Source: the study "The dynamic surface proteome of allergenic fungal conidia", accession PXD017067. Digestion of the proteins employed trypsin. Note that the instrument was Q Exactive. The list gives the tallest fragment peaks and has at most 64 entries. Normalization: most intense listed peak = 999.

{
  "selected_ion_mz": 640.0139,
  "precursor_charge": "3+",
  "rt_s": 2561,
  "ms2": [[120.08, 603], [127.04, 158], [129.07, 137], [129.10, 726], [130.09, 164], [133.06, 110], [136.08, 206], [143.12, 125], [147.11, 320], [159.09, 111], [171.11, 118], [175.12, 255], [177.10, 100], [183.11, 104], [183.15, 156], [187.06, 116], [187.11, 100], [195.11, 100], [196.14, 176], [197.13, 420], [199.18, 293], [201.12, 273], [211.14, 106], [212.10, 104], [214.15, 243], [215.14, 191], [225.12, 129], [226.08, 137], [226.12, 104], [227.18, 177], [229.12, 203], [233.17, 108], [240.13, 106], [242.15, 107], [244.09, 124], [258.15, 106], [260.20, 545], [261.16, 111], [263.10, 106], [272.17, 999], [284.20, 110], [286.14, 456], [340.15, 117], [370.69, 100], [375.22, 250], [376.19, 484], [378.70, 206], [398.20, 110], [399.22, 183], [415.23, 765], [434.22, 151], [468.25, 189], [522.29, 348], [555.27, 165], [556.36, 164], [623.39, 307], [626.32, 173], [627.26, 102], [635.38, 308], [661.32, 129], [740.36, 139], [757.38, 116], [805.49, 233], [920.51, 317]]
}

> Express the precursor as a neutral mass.
(m/z − 1.00728) × 3 = 1917.020 Da.

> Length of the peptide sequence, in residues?
A total of 17 residues.

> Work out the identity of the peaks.
- y1, 147.11
- y2, 260.20
- y3, 375.22
- y4, 522.29
- y5, 635.38
- y7, 805.49
- y8, 920.51
- b2, 242.15
- b7, 757.38
- y1-H2O, 129.10
- y1-NH3, 130.09
- b2-NH3, 225.12
- b4-NH3, 468.25
- b5-NH3, 555.27
- b6-NH3, 626.32
- b7-NH3, 740.36
- b7-NH3 2+, 370.69
- b8-H2O 2+, 434.22
- a2, 214.15
- internal GIL, 284.20
- internal LDG, 286.14
- internal LFD, 376.19
- internal LDGI, 399.22
- Imm-F, 120.08

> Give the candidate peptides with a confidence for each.
QIKDSANQLDGILFDIK
Probability correct: 99%
Other contenders: nothing close